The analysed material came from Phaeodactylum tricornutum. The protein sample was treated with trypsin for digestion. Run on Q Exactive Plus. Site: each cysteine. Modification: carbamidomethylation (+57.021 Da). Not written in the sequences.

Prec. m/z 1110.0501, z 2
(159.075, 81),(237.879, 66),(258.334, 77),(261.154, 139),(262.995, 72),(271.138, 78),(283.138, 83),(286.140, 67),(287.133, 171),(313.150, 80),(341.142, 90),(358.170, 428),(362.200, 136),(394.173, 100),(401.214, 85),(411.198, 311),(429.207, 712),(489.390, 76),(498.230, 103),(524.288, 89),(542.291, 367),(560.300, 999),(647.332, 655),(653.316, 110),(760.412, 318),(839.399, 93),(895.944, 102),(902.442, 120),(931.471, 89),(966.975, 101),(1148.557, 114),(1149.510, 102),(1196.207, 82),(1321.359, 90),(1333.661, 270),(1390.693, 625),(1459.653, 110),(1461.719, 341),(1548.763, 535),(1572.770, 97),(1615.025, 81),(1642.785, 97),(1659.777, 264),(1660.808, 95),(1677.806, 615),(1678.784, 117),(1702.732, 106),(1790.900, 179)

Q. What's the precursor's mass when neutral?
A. Mass (neutral) 2218.086 Da, computed as (m/z − 1.00728) × 2.

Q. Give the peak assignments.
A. 159.075 -> b2 | 261.154 -> y2 | 271.138 -> internal AQA | 286.140 -> internal SPT | 287.133 -> b3 | 341.142 -> b4-NH3 | 358.170 -> b4 | 362.200 -> y3 | 401.214 -> a5 | 411.198 -> b5-H2O | 429.207 -> b5 | 524.288 -> b6-H2O | 542.291 -> b6 | 560.300 -> y5 | 647.332 -> y6 | 653.316 -> b7-H2O | 760.412 -> y7 | 839.399 -> y16++ | 895.944 -> y17++ | 931.471 -> y18++ | 966.975 -> y19++ | 1148.557 -> y10 | 1333.661 -> y12 | 1390.693 -> y13 | 1459.653 -> b15 | 1461.719 -> y14 | 1548.763 -> y15 | 1572.770 -> b16 | 1642.785 -> b17-NH3 | 1659.777 -> b17 | 1677.806 -> y16 | 1790.900 -> y17

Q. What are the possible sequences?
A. SAQAAIESAGGKCEVLSPTTNK (prob. 99%)

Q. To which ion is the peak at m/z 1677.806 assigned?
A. The ion y16 gives the peak at m/z 1677.806; it corresponds to the last 16 residues (ESAGGKCEVLSPTTNK), charge 1+.

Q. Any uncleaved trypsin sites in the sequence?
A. Missed cleavage count: 1; located after K12.

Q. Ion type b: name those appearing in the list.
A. b2, b3, b4, b5, b6, b15, b16 and b17.